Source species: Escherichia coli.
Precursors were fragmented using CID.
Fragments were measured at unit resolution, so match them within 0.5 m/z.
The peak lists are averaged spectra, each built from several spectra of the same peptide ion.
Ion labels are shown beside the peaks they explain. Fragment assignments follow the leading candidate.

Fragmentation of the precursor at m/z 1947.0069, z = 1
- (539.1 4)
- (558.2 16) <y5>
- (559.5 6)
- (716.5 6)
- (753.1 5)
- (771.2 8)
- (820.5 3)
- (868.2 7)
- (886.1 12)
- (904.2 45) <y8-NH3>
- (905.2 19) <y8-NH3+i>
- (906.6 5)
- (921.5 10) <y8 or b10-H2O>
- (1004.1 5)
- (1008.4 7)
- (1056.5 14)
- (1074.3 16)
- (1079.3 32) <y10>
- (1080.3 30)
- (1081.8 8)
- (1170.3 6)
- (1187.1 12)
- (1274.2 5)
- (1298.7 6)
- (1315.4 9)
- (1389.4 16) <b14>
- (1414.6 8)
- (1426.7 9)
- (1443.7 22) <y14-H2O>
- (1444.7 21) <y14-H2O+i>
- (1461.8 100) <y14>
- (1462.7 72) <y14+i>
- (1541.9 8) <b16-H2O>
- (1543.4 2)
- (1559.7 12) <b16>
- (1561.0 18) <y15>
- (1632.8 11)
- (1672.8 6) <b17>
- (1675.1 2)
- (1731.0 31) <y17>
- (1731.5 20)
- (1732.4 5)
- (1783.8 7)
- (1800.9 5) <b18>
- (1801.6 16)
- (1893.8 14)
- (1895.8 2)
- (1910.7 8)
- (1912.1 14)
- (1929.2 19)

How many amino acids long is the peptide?
Peptide length = 19 residues.

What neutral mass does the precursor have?
1946.000 Da, obtained as 1 × (m/z − 1.00728).

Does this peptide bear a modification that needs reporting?
Modifications to report: none.

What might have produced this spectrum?
1. SEVAVPGIDASTFDGIIQK [99%]

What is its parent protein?
Peroxiredoxin OsmC (osmC, P0C0L2), residues 102 to 120.

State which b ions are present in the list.
b14, b16, b17 and b18.